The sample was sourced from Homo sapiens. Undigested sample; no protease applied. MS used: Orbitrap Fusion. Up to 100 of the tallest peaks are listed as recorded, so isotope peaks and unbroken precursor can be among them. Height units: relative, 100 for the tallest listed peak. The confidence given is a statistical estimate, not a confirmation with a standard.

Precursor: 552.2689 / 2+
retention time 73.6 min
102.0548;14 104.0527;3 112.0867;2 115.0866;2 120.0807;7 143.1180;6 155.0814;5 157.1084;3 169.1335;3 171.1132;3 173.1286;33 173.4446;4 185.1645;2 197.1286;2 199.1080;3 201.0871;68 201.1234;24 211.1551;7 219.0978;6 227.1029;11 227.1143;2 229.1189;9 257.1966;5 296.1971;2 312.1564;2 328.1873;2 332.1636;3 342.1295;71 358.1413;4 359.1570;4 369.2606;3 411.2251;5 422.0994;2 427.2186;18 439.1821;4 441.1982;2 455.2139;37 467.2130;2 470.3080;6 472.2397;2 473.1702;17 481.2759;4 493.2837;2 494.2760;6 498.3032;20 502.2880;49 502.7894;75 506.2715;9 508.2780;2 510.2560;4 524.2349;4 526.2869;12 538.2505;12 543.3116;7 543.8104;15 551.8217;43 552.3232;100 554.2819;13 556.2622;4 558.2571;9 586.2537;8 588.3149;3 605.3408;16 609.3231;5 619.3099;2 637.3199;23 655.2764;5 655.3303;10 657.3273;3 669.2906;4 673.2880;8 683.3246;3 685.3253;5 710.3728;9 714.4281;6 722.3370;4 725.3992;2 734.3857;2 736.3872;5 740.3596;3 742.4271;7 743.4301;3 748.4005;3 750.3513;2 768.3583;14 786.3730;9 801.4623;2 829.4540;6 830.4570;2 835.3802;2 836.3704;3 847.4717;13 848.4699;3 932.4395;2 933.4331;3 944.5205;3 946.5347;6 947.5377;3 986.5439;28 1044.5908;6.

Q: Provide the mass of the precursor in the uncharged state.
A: Subtract 1.00728 from the m/z and multiply the result by 2: 1102.523 Da.

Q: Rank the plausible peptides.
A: TVMPEDLVEA - confident, 99%

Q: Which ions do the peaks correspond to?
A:
219.0978  y2
201.1234  b2
332.1636  b3
558.2571  b5
673.2880  b6
786.3730  b7
201.0871  y2-H2O
655.2764  b6-H2O
768.3583  b7-H2O
173.1286  a2
328.1873  internal DLV
342.1295  internal PED
358.1413  internal MPE
455.2139  internal PEDL
473.1702  internal MPED
554.2819  internal PEDLV
683.3246  internal PEDLVE
102.0548  immonium E
104.0527  immonium M
Probable second peptide in the scan: RVIEPFSRV, 2+, precursor 551.82. Ions: b3 369.2606, b4 498.3032, y5 605.3408, y6 734.3857, b6 742.4271, b7 829.4540, y7 847.4717, y8 946.5347